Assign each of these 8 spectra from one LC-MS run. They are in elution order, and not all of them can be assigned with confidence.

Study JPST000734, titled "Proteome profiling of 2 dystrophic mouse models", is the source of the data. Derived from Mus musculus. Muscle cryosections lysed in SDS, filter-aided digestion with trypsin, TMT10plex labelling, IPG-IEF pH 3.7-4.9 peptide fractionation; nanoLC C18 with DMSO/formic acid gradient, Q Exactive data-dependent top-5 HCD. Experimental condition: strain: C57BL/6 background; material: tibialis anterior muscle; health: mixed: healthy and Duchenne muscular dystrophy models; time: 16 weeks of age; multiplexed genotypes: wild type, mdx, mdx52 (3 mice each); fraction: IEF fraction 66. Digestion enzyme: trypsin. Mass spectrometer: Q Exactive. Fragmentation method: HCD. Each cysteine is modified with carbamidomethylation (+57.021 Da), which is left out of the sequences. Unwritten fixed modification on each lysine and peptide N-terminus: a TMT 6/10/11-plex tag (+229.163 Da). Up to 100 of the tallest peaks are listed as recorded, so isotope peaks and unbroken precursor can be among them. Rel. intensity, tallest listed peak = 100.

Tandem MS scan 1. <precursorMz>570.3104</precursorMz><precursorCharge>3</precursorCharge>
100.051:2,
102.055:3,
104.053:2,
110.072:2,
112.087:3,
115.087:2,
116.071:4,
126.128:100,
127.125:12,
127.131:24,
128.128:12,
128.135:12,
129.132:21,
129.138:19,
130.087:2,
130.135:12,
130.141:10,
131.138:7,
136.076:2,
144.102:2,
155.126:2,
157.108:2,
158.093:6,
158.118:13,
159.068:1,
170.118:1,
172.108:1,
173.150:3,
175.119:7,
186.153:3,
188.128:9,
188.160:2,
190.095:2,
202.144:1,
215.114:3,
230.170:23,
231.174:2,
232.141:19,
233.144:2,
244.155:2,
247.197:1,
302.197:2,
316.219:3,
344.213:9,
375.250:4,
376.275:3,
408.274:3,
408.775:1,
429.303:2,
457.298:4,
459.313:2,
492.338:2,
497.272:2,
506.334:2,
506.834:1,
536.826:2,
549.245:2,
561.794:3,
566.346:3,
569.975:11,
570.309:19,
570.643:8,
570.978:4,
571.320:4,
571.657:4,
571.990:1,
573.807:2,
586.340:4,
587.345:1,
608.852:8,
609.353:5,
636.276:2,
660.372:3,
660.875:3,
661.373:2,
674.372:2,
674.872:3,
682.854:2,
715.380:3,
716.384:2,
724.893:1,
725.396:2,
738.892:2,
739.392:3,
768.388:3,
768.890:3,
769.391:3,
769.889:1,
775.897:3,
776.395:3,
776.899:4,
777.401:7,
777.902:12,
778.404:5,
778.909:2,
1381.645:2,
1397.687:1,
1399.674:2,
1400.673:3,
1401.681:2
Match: NIEEKSGMEGR at M+1 (99%)
Modifications: only the fixed ones
Theoretical neutral mass: 1706.9027 Da
Explained intensity: 72%
Order taken from the database: none
Peak labels: immonium E = 102.055, immonium M = 104.053, immonium R-NH3 = 112.087, tag reporter = 126.128, tag reporter = 127.125, tag reporter = 127.131, tag reporter = 128.128, tag reporter = 128.135, tag reporter = 129.132, tag reporter = 129.138, tag reporter = 130.135, tag reporter = 130.141, tag reporter = 131.138, y(1)-H2O+ = 157.108, y(1)-NH3+ = 158.093, y(1)+ = 175.119, y(2)-NH3+ = 215.114, intact tag = 230.170, intact tag 13C = 231.174, y(2)+ = 232.141, y(2)+ 13C = 233.144, a(1)+ = 316.219, b(1)+ = 344.213, a(2)+ = 429.303, b(2)+ = 457.298, y(7)++ = 497.272, b(5)++ = 536.826, y(5)+ = 549.245, y(8)++ = 561.794, precursor+++ = 569.975, precursor+++ 13C = 570.309, precursor+++ 13C2 = 570.643, precursor+++ 13C3 = 570.978, b(3)+ = 586.340, b(3)+ 13C = 587.345, b(7)++ = 608.852, b(7)++ 13C = 609.353, y(6)+ = 636.276, b(8)++ = 674.372, b(8)++ 13C = 674.872, y(10)++ = 682.854, b(4)+ = 715.380, b(4)+ 13C = 716.384, b(9)++ = 738.892, b(9)++ 13C = 739.392

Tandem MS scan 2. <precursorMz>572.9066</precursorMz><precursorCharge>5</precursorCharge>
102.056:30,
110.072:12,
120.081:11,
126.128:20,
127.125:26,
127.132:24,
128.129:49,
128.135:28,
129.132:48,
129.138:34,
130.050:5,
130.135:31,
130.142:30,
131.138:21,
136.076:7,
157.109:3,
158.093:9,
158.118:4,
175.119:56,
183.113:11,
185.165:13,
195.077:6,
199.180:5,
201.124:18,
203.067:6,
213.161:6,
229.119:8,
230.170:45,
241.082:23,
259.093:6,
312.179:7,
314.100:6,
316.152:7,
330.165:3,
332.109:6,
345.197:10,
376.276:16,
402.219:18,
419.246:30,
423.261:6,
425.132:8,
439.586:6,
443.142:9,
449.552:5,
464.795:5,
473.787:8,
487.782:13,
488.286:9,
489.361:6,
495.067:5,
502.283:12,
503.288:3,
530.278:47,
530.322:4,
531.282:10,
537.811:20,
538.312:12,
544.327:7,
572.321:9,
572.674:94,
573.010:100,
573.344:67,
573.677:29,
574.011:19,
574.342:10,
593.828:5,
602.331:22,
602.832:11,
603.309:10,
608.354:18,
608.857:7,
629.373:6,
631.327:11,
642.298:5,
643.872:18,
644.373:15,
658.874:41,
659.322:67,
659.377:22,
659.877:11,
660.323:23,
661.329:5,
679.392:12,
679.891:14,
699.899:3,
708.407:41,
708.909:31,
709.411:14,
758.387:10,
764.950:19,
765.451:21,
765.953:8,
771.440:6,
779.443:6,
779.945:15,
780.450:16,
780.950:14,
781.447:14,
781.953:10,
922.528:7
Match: DGQEVEESDIIVLENKGPHHR at M+1 (99%)
Modifications: only the fixed ones
Theoretical neutral mass: 2858.4928 Da
Explained intensity: 61%
Order taken from the database: S8-I10, N15-K16, G17-H19
Peak labels: immonium E = 102.056, immonium H = 110.072, tag reporter = 126.128, tag reporter = 127.125, tag reporter = 127.132, tag reporter = 128.129, tag reporter = 128.135, tag reporter = 129.132, tag reporter = 129.138, tag reporter = 130.135, tag reporter = 130.142, tag reporter = 131.138, y(1)-H2O+ = 157.109, y(1)-NH3+ = 158.093, y(1)+ = 175.119, int IV-CO = 185.165, int EV-CO = 201.124, int SD = 203.067, int IV = 213.161, int EV = 229.119, intact tag = 230.170, int EE-H2O = 241.082, int EE = 259.093, y(2)+ = 312.179, int ESD-H2O = 314.100, int SDI = 316.152, int ESD = 332.109, b(1)+ = 345.197, b(2)+ = 402.219, y(9)+++ = 439.586, a(3)+ = 502.283, a(3)+ 13C = 503.288, b(3)+ = 530.278, b(3)+ 13C = 531.282, y(7)++ = 537.811, y(7)++ 13C = 538.312, y(8)++ = 602.331, y(8)++ 13C = 602.832, y(5)+ = 603.309, a(4)+ = 631.327, b(4)-NH3+ = 642.298, y(9)++ = 658.874, b(4)+ = 659.322, y(9)++ 13C = 659.377, y(9)++ 13C2 = 659.877, b(4)+ 13C = 660.323, b(4)+ 13C2 = 661.329, y(10)-NH3++ = 699.899, y(10)++ = 708.407, y(10)++ 13C = 708.909, y(10)++ 13C2 = 709.411, b(5)+ = 758.387, y(11)++ = 764.950, y(11)++ 13C = 765.451, y(11)++ 13C2 = 765.953, y(14)++ = 922.528

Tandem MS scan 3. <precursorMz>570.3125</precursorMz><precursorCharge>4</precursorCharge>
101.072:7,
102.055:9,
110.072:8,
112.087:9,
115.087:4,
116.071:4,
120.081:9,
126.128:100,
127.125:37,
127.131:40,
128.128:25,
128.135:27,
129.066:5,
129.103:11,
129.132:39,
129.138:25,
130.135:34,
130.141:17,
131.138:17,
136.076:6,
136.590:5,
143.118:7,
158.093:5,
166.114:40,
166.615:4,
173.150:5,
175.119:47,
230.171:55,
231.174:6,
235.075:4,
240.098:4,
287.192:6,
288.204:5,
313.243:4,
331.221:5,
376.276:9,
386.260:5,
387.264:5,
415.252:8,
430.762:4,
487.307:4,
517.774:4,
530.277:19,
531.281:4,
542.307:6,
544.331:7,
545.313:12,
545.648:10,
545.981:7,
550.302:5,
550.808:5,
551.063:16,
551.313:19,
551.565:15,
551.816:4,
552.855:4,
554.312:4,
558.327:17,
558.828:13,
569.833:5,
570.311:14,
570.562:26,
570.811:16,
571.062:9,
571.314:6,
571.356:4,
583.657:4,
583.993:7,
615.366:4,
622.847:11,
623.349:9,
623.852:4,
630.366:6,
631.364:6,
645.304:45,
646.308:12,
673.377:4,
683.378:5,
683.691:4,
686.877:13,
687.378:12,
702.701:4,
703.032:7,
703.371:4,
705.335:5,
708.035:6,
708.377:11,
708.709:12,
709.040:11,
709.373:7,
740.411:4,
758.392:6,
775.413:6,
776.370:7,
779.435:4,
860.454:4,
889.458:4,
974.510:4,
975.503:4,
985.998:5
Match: GQDDLKEQLAM(+31.99)VERR (90%)
Modifications: dioxidation on M11
Theoretical neutral mass: 2277.2153 Da
Explained intensity: 74%
Order taken from the database: L9-M11, V12-E13
Peak labels: immonium Q = 101.072, immonium E = 102.055, immonium R-NH3 = 112.087, tag reporter = 126.128, tag reporter = 127.125, tag reporter = 127.131, tag reporter = 128.128, tag reporter = 128.135, tag reporter = 129.132, tag reporter = 129.138, tag reporter = 130.135, tag reporter = 130.141, tag reporter = 131.138, y(1)-NH3+ = 158.093, y(2)++ = 166.114, y(2)++ 13C = 166.615, y(1)+ = 175.119, intact tag = 230.171, intact tag 13C = 231.174, int AM(+31.99) = 235.075, b(1)+ = 287.192, y(2)+ = 331.221, b(2)+ = 415.252, int KE = 487.307, y(8)++ = 517.774, b(3)+ = 530.277, b(3)+ 13C = 531.281, y(4)-NH3+ = 542.307, y(11)+++ = 545.313, y(11)+++ 13C = 545.648, y(11)+++ 13C2 = 545.981, b(6)++ = 558.327, b(6)++ 13C = 558.828, precursor++++ = 570.311, precursor++++ 13C = 570.562, precursor++++ 13C2 = 570.811, precursor++++ 13C3 = 571.062, y(12)+++ = 583.657, y(12)+++ 13C = 583.993, int KEQ = 615.366, b(7)++ = 622.847, b(7)++ 13C = 623.349, b(7)++ 13C2 = 623.852, b(4)+ = 645.304, b(4)+ 13C = 646.308, b(8)++ = 686.877, b(8)++ 13C = 687.378, y(5)-NH3+ = 705.335, b(5)+ = 758.392, y(6)-NH3+ = 776.370, b(11)++ = 860.454, y(7)-NH3+ = 889.458, b(13)++ = 974.510

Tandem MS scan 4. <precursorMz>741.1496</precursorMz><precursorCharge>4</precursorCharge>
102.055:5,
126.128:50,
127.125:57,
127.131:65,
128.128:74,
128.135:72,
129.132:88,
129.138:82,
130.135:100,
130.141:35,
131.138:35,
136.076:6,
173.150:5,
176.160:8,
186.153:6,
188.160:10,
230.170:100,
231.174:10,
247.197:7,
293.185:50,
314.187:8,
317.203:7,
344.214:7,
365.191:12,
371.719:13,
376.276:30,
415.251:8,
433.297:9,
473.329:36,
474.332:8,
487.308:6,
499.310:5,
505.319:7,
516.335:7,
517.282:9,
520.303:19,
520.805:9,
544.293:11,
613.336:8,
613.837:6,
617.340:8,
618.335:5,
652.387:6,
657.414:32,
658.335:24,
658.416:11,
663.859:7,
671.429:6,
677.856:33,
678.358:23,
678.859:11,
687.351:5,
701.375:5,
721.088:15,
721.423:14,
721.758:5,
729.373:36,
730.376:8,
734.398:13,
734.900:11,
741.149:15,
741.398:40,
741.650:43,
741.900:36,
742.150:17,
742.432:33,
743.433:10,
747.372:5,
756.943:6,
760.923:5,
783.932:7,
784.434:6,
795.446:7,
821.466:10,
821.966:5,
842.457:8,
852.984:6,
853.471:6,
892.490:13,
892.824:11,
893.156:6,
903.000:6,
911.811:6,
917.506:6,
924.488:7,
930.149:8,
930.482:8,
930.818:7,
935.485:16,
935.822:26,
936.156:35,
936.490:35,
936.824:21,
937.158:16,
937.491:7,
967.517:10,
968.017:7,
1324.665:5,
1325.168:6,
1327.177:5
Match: SAETEKEMANMKEE(+14.02)FEK (85%)
Modifications: methylation on E14
Theoretical neutral mass: 2960.5646 Da
Explained intensity: 53%
Order taken from the database: A2-E3, K6-E7, M8-K12
Peak labels: immonium E = 102.055, tag reporter = 126.128, tag reporter = 127.125, tag reporter = 127.131, tag reporter = 128.128, tag reporter = 128.135, tag reporter = 129.132, tag reporter = 129.138, tag reporter = 130.135, tag reporter = 130.141, tag reporter = 131.138, intact tag = 230.170, intact tag 13C = 231.174, b(1)+ = 317.203, y(1)+ = 376.276, y(2)-H2O+ = 487.308, y(2)+ = 505.319, b(3)+ = 517.282, b(7)++ = 617.340, b(4)+ = 618.335, y(3)+ = 652.387, precursor++++ = 741.149, precursor++++ 13C = 741.398, precursor++++ 13C2 = 741.650, precursor++++ 13C3 = 741.900, b(5)+ = 747.372, y(4)+ = 795.446, y(5)+ = 924.488

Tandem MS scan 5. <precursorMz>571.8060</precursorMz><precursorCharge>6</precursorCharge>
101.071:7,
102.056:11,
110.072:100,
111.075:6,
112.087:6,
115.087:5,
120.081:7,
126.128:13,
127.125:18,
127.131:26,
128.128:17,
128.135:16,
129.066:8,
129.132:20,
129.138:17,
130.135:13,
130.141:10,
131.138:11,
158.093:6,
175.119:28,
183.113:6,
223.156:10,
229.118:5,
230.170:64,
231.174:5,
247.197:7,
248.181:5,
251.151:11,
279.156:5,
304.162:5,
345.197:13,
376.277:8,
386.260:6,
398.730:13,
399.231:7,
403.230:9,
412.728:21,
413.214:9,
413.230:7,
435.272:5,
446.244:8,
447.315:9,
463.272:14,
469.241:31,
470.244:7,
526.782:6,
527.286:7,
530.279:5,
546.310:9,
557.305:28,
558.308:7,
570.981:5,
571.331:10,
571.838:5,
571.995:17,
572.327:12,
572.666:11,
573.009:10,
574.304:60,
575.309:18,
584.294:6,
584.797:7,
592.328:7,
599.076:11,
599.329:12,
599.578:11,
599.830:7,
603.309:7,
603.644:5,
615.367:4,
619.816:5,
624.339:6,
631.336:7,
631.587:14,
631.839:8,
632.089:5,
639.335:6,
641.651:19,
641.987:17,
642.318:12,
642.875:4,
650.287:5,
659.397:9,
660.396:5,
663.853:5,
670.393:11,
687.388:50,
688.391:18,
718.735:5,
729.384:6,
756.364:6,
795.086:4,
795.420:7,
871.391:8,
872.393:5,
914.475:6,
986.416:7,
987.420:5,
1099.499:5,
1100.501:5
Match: DTQLHLDDALRGQE(+14.02)DLKE(+14.02)QLAM(+15.99)VER (45%); DTQLHLDDALRGQE(+14.02)D(+14.02)LKEQLAM(+15.99)VER (10%); DTQLHLDDALRGQED(+14.02)LKE(+14.02)QLAM(+15.99)VER (10%); DTQLHLDDALR(+14.02)GQE(+14.02)DLKEQLAM(+15.99)VER (10%)
Localization is not certain.
Peak labels (top candidate): immonium Q = 101.071, immonium E = 102.056, immonium H = 110.072, immonium H 13C = 111.075, immonium R-NH3 = 112.087, tag reporter = 126.128, tag reporter = 127.125, tag reporter = 127.131, tag reporter = 128.128, tag reporter = 128.135, tag reporter = 129.132, tag reporter = 129.138, tag reporter = 130.135, tag reporter = 130.141, tag reporter = 131.138, y(1)-NH3+ = 158.093, y(1)+ = 175.119, intact tag = 230.170, intact tag 13C = 231.174, y(2)+ = 304.162, b(1)+ = 345.197, y(3)+ = 403.230, b(5)++ = 412.728, b(5)++ 13C = 413.230, b(2)+ = 446.244, b(7)++ = 526.782, b(7)++ 13C = 527.286, a(3)+ = 546.310, y(5)-CH4SO+ = 557.305, y(5)-CH4SO+ 13C = 558.308, b(3)+ = 574.304, b(3)+ 13C = 575.309, b(8)++ = 584.294, b(8)++ 13C = 584.797, b(9)++ = 619.816, a(4)+ = 659.397, a(4)+ 13C = 660.396, y(6)-CH4SO+ = 670.393, b(4)+ = 687.388, b(4)+ 13C = 688.391

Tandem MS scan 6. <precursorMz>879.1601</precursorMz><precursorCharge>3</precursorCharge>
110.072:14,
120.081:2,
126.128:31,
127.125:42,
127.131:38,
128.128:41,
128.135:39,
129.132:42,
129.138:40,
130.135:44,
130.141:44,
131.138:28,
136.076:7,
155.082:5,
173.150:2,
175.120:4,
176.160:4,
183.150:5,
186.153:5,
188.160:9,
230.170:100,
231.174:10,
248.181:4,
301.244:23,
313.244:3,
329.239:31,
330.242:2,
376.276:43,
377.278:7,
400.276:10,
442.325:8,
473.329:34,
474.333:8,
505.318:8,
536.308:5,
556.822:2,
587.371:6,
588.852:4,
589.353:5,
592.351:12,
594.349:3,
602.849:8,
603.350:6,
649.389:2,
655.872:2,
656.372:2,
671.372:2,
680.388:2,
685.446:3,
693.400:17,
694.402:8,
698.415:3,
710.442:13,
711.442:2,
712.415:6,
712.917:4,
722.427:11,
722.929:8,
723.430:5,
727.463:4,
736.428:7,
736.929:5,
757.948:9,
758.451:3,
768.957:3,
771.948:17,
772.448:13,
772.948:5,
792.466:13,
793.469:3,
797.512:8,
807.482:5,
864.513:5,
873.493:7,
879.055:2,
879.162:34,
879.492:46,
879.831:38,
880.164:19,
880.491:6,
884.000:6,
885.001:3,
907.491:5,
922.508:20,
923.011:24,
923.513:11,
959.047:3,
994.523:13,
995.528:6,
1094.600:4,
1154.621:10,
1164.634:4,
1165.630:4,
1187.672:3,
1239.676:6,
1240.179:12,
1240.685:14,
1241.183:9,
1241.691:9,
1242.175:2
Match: unknown

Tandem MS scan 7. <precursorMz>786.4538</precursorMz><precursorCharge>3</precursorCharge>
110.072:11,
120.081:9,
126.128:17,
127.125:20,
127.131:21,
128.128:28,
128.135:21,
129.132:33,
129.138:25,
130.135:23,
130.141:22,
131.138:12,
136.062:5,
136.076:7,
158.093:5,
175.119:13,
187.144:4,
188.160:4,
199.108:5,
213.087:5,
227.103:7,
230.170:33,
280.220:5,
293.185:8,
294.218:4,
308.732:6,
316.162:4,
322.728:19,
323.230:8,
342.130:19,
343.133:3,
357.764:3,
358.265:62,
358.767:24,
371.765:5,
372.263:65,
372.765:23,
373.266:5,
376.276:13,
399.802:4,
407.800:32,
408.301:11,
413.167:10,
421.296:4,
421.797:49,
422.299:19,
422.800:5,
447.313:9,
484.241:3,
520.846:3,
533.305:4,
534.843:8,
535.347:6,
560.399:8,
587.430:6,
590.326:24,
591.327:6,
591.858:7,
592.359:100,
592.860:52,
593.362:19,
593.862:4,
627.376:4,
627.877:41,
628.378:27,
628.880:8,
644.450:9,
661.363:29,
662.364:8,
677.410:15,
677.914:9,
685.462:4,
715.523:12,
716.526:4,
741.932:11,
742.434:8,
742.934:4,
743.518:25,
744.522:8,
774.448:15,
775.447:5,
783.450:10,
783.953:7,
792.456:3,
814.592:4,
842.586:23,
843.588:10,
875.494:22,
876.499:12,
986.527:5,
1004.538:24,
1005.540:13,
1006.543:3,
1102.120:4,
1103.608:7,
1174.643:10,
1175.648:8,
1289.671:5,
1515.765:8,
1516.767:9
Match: KGVVPEDAVETLAGSLGTR (99%)
Modifications: only the fixed ones
Theoretical neutral mass: 2356.3368 Da
Explained intensity: 82%
Order taken from the database: P5-E6, S15-T18
Peak labels: tag reporter = 126.128, tag reporter = 127.125, tag reporter = 127.131, tag reporter = 128.128, tag reporter = 128.135, tag reporter = 129.132, tag reporter = 129.138, tag reporter = 130.135, tag reporter = 130.141, tag reporter = 131.138, y(1)-NH3+ = 158.093, y(1)+ = 175.119, int PE-CO = 199.108, int PE = 227.103, intact tag = 230.170, b(1)++ = 294.218, y(3)-NH3+ = 316.162, b(2)++ = 322.728, b(2)++ 13C = 323.230, int PED = 342.130, int PED 13C = 343.133, b(3)++ = 372.263, b(3)++ 13C = 372.765, b(3)++ 13C2 = 373.266, int PEDA = 413.167, b(4)++ = 421.797, b(4)++ 13C = 422.299, b(4)++ 13C2 = 422.800, y(5)+ = 533.305, b(6)++ = 534.843, b(6)++ 13C = 535.347, b(1)+ = 587.430, y(6)+ = 590.326, y(6)+ 13C = 591.327, b(7)++ = 592.359, b(7)++ 13C = 592.860, b(7)++ 13C2 = 593.362, b(7)++ 13C3 = 593.862, b(8)++ = 627.877, b(8)++ 13C = 628.378, b(8)++ 13C2 = 628.880, b(2)+ = 644.450, y(7)+ = 661.363, y(7)+ 13C = 662.364, b(9)++ = 677.410, b(9)++ 13C = 677.914, a(3)+ = 715.523, a(3)+ 13C = 716.526, b(10)++ = 741.932, b(10)++ 13C = 742.434, b(10)++ 13C2 = 742.934, b(3)+ = 743.518, b(3)+ 13C = 744.522, y(8)+ = 774.448, y(8)+ 13C = 775.447, b(11)-H2O++ = 783.450, b(11)-H2O++ 13C = 783.953, b(11)++ = 792.456, a(4)+ = 814.592, b(4)+ = 842.586, b(4)+ 13C = 843.588, y(9)+ = 875.494, y(9)+ 13C = 876.499, y(10)-H2O+ = 986.527, y(10)+ = 1004.538, y(10)+ 13C = 1005.540, y(10)+ 13C2 = 1006.543, y(11)+ = 1103.608, y(12)+ = 1174.643, y(12)+ 13C = 1175.648, y(13)+ = 1289.671, y(15)+ = 1515.765, y(15)+ 13C = 1516.767

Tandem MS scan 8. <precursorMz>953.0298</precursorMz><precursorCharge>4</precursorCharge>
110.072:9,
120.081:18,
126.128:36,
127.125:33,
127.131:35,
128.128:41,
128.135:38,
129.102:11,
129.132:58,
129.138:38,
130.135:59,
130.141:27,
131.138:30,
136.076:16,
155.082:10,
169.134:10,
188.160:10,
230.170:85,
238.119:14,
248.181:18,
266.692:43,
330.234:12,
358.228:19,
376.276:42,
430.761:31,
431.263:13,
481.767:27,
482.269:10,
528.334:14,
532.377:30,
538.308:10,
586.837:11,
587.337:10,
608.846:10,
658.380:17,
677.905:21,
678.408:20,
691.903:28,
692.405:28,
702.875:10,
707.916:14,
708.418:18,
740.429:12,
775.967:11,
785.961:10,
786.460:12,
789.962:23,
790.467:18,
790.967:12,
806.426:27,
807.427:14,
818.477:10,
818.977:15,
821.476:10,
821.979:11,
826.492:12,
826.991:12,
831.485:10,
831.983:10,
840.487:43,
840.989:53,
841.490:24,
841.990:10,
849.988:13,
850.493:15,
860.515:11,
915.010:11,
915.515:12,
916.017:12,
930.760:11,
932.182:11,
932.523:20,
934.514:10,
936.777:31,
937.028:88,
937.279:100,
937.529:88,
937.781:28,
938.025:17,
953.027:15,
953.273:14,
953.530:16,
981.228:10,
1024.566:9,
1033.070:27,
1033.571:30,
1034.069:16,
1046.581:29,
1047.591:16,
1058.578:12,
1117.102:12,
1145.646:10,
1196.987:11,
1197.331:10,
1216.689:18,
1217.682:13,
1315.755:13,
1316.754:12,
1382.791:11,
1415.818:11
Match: QGLYDRLPPLPVTP(+15.99)GMEGAGVVVAVGEGVGDRK at M+1 (70%); QGLYDRLPPLPVTPGM(+15.99)EGAGVVVAVGEGVGDRK at M+1 (30%)
Localization is not certain.
Peak labels (top candidate): tag reporter = 126.128, tag reporter = 127.125, tag reporter = 127.131, tag reporter = 128.128, tag reporter = 128.135, tag reporter = 129.132, tag reporter = 129.138, tag reporter = 130.135, tag reporter = 130.141, tag reporter = 131.138, immonium Y = 136.076, intact tag = 230.170, y(2)++ = 266.692, a(1)+ = 330.234, b(1)+ = 358.228, y(1)+ = 376.276, y(6)++ = 430.761, y(6)++ 13C = 431.263, b(6)++ = 481.767, int DRLP = 482.269, b(3)+ = 528.334, y(2)+ = 532.377, b(7)++ = 538.308, b(8)++ = 586.837, b(8)++ 13C = 587.337, y(10)++ = 608.846, y(11)++ = 658.380, b(10)++ = 691.903, b(10)++ 13C = 692.405, y(12)++ = 707.916, y(12)++ 13C = 708.418, b(11)++ = 740.429, y(14)++ = 785.961, y(5)-NH3+ = 786.460, b(12)++ = 789.962, b(12)++ 13C = 790.467, b(12)++ 13C2 = 790.967, b(5)+ = 806.426, b(5)+ 13C = 807.427, y(15)++ = 821.476, y(15)++ 13C = 821.979, b(13)-H2O++ = 831.485, b(13)-H2O++ 13C = 831.983, b(13)++ = 840.487, y(16)-H2O++ = 840.989, y(16)-H2O++ 13C = 841.490, y(16)-H2O++ 13C2 = 841.990, y(16)++ = 849.988, y(16)++ 13C = 850.493, y(6)+ = 860.515, y(8)+ = 1046.581, y(8)+ 13C = 1047.591, b(7)-NH3+ = 1058.578, y(9)+ = 1145.646, y(10)+ = 1216.689, y(10)+ 13C = 1217.682, y(11)+ = 1315.755, y(11)+ 13C = 1316.754, b(10)+ = 1382.791